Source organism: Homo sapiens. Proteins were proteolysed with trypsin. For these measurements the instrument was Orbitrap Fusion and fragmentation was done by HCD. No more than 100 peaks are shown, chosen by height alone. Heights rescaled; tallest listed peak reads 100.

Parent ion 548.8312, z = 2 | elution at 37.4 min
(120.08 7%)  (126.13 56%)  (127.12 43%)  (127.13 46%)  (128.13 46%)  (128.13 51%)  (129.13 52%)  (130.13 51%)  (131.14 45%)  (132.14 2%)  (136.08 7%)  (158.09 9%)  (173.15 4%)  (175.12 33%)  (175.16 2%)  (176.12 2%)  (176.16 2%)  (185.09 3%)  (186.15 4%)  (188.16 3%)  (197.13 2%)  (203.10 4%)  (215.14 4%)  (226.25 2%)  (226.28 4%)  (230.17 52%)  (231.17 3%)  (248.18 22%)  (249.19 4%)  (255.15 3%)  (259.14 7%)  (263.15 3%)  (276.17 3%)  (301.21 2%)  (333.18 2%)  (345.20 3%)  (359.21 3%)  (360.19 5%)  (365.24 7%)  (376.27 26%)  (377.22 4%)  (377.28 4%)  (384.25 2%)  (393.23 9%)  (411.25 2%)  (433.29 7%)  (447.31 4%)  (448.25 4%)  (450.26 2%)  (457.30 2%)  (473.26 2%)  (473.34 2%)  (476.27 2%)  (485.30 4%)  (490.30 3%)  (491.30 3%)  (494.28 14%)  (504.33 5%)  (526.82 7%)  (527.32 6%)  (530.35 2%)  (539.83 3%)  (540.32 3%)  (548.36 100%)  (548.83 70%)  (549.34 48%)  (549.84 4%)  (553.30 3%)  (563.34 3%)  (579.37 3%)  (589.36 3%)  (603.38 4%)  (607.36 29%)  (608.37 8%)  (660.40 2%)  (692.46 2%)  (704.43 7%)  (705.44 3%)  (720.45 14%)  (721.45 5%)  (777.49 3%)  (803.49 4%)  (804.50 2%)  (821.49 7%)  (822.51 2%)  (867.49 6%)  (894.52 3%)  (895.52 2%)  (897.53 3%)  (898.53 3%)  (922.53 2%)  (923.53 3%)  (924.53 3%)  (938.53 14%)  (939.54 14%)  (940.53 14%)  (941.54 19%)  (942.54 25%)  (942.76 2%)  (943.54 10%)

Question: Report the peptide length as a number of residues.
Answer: The peptide has 7 residues.

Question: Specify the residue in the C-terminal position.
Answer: Residue: arginine (R).

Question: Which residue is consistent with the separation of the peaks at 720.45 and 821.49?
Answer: It works out to 101.04, which fits threonine (T) (residue mass 101.05).

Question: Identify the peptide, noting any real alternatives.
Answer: (+229.16)-YTLITTR
Probability correct: 0.99
Runners-up: none found

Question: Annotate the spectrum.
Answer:
mz,ion
175.12,y1
276.17,y2
377.22,y3
490.30,y4
603.38,y5
704.43,y6
393.23,b1
494.28,b2
607.36,b3
720.45,b4
821.49,b5
922.53,b6
158.09,y1-NH3
259.14,y2-NH3
360.19,y3-NH3
473.26,y4-NH3
476.27,b2-H2O
589.36,b3-H2O
803.49,b5-H2O
365.24,a1
579.37,a3
539.83,prec-H2O(2+)
540.32,prec-NH3(2+)
548.83,prec(2+)
136.08,Y immonium
230.17,tag ion
126.13,tag reporter
127.12,tag reporter
127.13,tag reporter
128.13,tag reporter
128.13,tag reporter
129.13,tag reporter
130.13,tag reporter
131.14,tag reporter
132.14,tag reporter isotope
176.12,y1 isotope
231.17,tag ion isotope
608.37,b3 isotope
721.45,b4 isotope
923.53,b6 isotope

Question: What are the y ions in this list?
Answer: y1, y2, y3, y4, y5 and y6.

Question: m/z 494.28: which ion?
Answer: mz=494.28; ion=b2; description=the first 2 residues (YT), charge 1+

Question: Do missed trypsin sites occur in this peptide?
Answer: Count: 0.

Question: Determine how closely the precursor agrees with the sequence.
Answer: The computed m/z is 548.8318; the error is therefore -1.1 ppm.